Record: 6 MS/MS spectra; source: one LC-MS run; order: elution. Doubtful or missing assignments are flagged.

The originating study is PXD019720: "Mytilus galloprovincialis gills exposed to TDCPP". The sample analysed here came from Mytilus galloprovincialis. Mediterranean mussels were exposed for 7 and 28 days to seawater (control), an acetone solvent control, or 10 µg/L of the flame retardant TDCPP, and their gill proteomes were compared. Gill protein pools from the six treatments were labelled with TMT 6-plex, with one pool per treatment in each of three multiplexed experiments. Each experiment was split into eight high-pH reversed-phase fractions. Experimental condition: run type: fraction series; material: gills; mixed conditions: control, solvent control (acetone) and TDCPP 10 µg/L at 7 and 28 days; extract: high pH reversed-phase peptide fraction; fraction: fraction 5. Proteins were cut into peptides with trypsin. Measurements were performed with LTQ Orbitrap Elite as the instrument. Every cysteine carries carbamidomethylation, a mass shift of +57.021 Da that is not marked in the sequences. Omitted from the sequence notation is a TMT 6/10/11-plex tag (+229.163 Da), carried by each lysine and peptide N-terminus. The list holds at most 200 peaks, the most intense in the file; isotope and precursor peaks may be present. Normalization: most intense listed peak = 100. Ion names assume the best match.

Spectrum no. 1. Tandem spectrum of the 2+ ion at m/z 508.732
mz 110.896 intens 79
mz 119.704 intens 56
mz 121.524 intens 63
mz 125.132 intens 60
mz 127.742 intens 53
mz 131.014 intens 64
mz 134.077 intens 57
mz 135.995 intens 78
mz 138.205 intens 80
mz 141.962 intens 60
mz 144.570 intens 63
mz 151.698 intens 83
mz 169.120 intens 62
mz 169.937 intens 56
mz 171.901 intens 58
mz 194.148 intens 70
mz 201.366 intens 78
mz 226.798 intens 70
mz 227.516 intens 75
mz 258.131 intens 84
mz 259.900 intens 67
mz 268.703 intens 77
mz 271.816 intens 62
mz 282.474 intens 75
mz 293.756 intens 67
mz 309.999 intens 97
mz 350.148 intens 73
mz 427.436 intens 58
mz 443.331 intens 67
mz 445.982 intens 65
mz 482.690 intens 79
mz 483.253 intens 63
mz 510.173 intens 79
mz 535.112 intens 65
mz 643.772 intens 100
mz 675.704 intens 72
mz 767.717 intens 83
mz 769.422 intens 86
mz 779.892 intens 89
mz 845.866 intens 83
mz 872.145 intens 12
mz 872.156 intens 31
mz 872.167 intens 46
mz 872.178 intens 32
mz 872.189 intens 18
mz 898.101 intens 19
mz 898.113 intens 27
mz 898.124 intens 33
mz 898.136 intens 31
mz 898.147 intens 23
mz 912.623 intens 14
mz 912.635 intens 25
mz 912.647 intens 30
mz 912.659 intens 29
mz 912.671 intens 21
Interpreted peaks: no ion series assigned
Possible peptides: unknown

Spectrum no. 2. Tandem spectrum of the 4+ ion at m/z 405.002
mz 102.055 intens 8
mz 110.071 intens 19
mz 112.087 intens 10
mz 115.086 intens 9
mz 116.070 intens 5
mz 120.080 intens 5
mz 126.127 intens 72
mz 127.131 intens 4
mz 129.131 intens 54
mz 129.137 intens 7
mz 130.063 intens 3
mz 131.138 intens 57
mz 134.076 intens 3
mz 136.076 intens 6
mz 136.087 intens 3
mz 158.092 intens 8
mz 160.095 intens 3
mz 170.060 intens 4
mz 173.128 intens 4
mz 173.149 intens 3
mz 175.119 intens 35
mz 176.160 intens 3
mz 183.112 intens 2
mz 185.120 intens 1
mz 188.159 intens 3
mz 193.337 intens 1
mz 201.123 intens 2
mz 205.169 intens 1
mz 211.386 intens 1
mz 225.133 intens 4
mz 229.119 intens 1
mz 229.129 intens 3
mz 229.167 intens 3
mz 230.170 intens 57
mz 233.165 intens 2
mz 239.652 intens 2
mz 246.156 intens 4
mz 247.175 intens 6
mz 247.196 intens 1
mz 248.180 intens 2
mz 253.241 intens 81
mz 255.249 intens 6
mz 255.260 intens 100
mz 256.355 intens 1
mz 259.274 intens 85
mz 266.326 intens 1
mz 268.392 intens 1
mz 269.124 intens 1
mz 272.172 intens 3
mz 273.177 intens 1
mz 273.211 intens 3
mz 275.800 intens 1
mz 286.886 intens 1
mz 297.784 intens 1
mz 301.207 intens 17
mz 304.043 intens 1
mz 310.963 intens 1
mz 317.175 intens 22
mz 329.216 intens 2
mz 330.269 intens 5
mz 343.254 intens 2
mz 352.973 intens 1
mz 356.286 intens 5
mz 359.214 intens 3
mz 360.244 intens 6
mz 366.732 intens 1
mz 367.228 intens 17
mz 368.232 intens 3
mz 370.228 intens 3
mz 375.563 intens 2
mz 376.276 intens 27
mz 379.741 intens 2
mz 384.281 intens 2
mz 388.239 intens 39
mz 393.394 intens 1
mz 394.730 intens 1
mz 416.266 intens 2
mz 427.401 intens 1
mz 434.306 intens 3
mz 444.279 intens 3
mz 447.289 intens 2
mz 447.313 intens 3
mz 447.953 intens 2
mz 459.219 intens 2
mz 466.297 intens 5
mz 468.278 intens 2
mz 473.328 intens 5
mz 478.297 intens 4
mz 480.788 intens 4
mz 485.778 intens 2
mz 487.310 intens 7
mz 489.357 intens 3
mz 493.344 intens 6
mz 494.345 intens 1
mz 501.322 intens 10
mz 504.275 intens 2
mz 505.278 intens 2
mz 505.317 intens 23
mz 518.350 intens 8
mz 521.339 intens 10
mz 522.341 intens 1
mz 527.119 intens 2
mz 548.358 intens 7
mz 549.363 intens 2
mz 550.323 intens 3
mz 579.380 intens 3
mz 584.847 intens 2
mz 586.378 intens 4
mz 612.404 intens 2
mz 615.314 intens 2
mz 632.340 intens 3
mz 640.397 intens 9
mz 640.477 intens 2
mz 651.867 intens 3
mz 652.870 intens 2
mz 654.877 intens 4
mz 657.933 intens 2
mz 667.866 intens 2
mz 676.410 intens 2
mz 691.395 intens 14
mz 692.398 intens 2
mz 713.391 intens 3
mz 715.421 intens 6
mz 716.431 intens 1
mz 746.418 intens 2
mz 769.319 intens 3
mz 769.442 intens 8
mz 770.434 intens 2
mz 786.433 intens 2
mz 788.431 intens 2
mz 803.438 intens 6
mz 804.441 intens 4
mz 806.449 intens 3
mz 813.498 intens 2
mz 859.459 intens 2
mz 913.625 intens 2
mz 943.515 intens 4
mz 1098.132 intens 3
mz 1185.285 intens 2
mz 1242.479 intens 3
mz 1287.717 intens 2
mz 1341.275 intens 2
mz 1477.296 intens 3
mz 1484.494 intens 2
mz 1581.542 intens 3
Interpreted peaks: tag reporter = 126.127; whole tag = 230.170; tag reporter = 131.138; tag reporter = 129.131; b2 = 388.239; y1 = 175.119; b1 = 301.207; imm. R-NH3 = 112.087; b3 = 501.322; b4-NH3 = 640.397; imm. E = 102.055; y1-NH3 = 158.092; b5-NH3 = 769.442; tag reporter = 129.137; a2 = 360.244; a3 = 473.328; tag reporter = 127.131; y6++ = 480.788; y2 = 246.156; y7-NH3++ = 550.323; y2-NH3 = 229.129; a1 = 273.211; b2-H2O = 370.228; b4++ = 329.216; y5++ = 416.266; y4++ = 366.732
Possible peptides:
  ASLREVEKAR, probability 90%

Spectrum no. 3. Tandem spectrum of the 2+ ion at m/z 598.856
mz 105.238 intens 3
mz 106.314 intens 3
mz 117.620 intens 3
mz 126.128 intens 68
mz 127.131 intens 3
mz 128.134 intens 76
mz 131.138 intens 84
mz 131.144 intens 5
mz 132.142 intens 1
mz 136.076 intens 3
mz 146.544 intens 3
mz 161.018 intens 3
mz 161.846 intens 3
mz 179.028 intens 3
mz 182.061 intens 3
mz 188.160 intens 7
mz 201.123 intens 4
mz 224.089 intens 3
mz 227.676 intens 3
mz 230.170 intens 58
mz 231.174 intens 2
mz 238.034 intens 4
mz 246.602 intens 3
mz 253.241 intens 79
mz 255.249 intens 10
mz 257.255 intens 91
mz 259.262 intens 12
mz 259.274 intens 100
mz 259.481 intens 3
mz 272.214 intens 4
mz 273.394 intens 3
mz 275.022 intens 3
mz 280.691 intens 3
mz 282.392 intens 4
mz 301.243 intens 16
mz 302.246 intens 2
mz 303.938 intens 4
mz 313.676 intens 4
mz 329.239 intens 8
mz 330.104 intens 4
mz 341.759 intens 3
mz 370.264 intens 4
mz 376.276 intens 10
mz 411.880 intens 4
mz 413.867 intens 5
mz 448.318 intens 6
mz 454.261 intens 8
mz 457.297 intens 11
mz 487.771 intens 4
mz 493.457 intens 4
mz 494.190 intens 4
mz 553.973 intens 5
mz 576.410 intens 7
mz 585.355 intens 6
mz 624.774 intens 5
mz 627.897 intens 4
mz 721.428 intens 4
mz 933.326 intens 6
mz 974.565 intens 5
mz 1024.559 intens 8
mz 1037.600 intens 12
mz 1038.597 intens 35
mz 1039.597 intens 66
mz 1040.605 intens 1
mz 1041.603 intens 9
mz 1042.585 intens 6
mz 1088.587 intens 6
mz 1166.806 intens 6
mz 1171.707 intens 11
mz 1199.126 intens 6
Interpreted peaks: no ion series assigned
Possible peptides: no confident match

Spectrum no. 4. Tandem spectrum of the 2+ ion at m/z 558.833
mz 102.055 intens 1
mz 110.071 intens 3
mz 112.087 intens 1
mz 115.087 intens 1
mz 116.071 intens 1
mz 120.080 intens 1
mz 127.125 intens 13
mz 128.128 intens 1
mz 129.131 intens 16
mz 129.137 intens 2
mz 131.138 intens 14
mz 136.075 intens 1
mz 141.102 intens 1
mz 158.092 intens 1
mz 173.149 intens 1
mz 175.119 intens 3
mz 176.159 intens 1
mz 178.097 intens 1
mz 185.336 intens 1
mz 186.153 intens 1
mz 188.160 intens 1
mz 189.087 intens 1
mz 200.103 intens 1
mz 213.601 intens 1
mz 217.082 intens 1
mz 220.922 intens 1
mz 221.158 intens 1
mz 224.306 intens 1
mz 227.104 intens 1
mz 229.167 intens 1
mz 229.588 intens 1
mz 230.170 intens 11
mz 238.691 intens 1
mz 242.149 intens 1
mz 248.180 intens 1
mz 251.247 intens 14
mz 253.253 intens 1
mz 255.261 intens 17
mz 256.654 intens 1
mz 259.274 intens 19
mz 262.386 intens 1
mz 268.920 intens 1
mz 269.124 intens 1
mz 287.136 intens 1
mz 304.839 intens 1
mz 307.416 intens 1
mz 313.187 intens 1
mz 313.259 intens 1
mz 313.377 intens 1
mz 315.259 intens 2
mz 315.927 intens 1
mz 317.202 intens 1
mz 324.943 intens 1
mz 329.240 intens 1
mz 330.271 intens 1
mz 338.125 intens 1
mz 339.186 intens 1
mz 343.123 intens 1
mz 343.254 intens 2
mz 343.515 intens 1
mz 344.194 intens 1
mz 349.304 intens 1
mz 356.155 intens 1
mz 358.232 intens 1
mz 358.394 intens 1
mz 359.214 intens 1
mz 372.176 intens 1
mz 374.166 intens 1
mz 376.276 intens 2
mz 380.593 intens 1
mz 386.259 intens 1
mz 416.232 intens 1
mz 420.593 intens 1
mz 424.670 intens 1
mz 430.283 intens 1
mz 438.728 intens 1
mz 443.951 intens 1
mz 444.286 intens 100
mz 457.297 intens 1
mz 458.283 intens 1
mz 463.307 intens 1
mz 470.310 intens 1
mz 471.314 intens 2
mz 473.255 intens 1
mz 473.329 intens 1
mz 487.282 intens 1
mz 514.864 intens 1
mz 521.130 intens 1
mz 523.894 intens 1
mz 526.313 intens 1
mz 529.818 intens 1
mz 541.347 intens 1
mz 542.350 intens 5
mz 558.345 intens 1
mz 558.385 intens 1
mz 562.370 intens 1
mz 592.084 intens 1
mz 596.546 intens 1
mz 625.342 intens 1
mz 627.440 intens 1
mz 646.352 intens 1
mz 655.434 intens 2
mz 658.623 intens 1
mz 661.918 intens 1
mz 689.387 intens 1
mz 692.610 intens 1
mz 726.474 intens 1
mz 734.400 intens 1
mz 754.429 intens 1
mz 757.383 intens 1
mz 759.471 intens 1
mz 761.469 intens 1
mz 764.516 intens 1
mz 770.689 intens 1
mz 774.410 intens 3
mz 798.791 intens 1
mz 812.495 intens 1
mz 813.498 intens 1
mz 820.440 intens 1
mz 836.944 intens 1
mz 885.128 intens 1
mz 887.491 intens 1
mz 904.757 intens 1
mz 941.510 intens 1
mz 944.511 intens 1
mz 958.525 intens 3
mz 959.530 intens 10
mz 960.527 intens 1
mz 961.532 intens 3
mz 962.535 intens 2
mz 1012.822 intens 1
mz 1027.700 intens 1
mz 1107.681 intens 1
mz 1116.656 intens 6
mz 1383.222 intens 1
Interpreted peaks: tag reporter = 129.131; tag reporter = 131.138; tag reporter = 127.125; whole tag = 230.170; p = 1116.656; b3 = 542.350; y1 = 175.119; y7 = 774.410; b1 = 343.254; b4 = 655.434; b2 = 471.314; tag reporter = 129.137; a1 = 315.259; b5 = 726.474; y1-NH3 = 158.092; y6 = 646.352; y3-NH3 = 374.166; imm. R-NH3 = 112.087; a4 = 627.440; tag reporter = 128.128; y7-NH3 = 757.383; y2-NH3 = 287.136; imm. E = 102.055
Possible peptides:
  LQALASER, probability 90%

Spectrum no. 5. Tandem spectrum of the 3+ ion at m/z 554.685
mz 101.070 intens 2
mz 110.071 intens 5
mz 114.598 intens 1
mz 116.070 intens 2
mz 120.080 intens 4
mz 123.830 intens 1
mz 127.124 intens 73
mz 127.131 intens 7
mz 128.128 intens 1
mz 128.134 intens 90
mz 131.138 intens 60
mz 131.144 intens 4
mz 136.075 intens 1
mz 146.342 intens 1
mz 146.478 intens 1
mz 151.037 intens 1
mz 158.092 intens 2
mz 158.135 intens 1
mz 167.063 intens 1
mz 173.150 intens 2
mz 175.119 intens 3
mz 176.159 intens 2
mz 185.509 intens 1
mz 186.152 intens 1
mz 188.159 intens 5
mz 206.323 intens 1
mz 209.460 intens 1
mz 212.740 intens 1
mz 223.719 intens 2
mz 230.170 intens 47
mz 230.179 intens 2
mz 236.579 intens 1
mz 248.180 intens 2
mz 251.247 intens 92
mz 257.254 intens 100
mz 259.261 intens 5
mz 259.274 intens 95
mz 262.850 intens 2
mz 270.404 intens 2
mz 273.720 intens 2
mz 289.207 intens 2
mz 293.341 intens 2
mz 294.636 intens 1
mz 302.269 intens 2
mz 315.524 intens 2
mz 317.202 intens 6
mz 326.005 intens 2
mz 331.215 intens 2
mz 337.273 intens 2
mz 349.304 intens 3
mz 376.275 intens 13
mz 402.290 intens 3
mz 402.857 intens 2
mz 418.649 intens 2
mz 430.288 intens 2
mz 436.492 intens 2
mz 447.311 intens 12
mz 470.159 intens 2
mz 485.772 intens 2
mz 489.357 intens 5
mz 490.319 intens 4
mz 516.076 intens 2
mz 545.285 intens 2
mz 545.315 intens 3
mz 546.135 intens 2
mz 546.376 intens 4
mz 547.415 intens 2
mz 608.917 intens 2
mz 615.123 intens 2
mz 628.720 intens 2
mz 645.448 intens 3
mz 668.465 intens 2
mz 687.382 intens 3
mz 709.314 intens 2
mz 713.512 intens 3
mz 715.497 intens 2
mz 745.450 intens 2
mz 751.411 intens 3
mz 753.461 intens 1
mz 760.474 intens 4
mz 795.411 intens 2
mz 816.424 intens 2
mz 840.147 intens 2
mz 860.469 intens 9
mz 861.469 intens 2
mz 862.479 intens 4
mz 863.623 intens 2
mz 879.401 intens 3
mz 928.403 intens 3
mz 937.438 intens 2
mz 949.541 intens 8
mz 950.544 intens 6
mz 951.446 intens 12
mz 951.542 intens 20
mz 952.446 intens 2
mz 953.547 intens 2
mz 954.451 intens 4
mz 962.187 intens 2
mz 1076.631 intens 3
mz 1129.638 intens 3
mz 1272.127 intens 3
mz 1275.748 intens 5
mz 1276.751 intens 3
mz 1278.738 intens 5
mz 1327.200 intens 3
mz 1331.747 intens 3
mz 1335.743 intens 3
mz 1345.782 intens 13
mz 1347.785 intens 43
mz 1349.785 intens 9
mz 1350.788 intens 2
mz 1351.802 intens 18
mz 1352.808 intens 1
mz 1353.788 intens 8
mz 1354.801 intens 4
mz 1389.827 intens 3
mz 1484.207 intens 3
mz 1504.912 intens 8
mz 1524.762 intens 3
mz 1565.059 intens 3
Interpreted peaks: tag reporter = 128.134; tag reporter = 127.124; tag reporter = 131.138; whole tag = 230.170; y1 = 376.275; y2 = 447.311; tag reporter = 127.131; b1 = 317.202; y5 = 760.474; y3 = 546.376; tag reporter = 131.144; y4 = 645.448; a2 = 402.290; b3 = 545.315; a1 = 289.207; b2 = 430.288; tag reporter = 128.128
Possible peptides:
  SLDKDVVAK, probability 90%

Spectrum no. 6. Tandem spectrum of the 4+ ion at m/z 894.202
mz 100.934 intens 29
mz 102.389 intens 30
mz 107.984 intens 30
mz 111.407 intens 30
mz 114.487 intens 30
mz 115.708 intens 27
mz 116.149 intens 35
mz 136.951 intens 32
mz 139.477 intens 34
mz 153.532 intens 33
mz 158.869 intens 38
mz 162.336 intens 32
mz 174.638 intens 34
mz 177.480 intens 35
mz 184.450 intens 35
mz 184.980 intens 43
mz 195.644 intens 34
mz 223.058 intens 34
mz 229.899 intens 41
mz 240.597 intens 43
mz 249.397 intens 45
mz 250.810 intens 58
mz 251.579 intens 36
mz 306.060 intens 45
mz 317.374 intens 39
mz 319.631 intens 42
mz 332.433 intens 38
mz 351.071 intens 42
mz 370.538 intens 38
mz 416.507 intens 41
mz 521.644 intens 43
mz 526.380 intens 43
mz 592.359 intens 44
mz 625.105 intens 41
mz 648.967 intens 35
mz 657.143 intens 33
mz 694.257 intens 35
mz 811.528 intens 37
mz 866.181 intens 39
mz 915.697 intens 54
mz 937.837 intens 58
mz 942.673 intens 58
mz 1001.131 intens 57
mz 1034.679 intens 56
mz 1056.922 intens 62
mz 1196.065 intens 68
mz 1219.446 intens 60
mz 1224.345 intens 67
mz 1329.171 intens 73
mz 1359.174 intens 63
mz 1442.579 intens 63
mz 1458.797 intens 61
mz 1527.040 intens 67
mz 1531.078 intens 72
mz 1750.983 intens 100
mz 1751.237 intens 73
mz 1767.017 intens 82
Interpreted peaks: no ion series assigned
Possible peptides: unidentified